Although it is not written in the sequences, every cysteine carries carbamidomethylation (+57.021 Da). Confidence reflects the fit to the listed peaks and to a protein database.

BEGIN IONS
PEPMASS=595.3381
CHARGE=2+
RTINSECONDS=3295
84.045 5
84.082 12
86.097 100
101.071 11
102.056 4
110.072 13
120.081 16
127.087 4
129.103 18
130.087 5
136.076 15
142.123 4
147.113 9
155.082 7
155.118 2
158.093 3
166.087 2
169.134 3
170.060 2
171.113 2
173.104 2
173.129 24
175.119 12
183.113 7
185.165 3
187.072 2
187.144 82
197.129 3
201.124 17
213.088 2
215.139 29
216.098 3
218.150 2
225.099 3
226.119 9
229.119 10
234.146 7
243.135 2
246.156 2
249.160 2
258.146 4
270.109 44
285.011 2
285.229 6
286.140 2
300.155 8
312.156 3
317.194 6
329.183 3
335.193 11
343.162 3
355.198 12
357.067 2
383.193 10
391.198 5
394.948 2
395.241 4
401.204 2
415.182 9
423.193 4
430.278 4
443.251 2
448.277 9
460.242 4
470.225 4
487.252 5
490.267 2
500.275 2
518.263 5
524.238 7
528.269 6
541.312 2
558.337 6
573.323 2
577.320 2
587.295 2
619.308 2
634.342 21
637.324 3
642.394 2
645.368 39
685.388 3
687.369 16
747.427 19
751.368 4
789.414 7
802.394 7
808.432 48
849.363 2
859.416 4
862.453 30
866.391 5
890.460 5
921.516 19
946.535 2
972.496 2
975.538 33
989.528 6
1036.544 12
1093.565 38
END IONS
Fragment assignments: [(147.113, "y(1)"), (234.146, "y(2)"), (335.193, "y(3)"), (448.277, "y(4)"), (577.320, "y(5)"), (634.342, "y(6)"), (747.427, "y(7)"), (862.453, "y(8)"), (975.538, "y(9)"), (215.139, "b(2)"), (443.251, "b(4)"), (129.103, "y(1)-H2O"), (130.087, "y(1)-NH3"), (197.129, "b(2)-H2O"), (187.144, "a(2)"), (286.140, "int DIG"), (300.155, "int IGE"), (401.204, "int GEIT"), (415.182, "int DIGE"), (84.045, "Imm-E-H2O"), (84.082, "Imm-K-NH3"), (86.097, "Imm-L/I"), (102.056, "Imm-E")]
Peptide candidates: {"TIIDIGEITSK": "99%"}
Elemental formula: C52H92N12O19
Precursor mass error: +1.2 ppm

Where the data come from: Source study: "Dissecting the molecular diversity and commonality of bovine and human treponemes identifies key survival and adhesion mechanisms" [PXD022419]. enzyme=trypsin. Acquired on Q Exactive.